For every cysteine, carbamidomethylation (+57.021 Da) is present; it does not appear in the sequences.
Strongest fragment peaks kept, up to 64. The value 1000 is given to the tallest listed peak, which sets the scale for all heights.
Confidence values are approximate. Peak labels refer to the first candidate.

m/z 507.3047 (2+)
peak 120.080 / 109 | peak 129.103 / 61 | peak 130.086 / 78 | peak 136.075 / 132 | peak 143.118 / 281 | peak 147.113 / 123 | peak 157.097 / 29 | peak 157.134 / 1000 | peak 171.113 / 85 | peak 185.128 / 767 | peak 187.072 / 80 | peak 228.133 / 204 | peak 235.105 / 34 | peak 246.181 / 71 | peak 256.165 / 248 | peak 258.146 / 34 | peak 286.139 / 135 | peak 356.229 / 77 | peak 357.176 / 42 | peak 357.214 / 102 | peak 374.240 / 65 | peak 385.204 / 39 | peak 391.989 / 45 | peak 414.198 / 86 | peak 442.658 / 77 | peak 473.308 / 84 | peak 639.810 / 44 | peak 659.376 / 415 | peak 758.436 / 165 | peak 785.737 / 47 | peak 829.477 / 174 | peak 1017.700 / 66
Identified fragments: y1 (147.113), y2 (246.181), y3 (374.240), y4 (473.308), y6 (659.376), y7 (758.436), y8 (829.477), b2 (185.128), b3 (256.165), y1-H2O (129.103), y1-NH3 (130.086), y3-H2O (356.229), y3-NH3 (357.214), a2 (157.134), AV-CO internal (143.118), VG internal (157.097), AV internal (171.113), GE internal (187.072), VQ internal (228.133), VGE internal (286.139), EVQ internal (357.176), GEVQ internal (414.198)
What it could be:
* ALAVGEVQVK (near certain, 99%)
Chemical formula: C45H80N12O14
Monoisotopic mass: 1012.5917 Da
Error: +3.1 ppm
Matched intensity: 87%
Backbone bonds with an ion: 7 of 9
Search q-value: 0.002
From protein: 2',3'-cyclic-nucleotide 2'-phosphodiesterase/3'-nucleotidase (HMPREF9195_00555, A0AA87TFS9)
Position in protein: 314-323
Observed mass: 1012.595 Da
Specificity: one end was not made by the enzyme

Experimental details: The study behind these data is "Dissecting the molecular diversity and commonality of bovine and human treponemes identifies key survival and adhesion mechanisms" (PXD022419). Conditions of this sample: material: cell pellet. Enzymatic digestion was performed using trypsin. The peptides were measured on Q Exactive.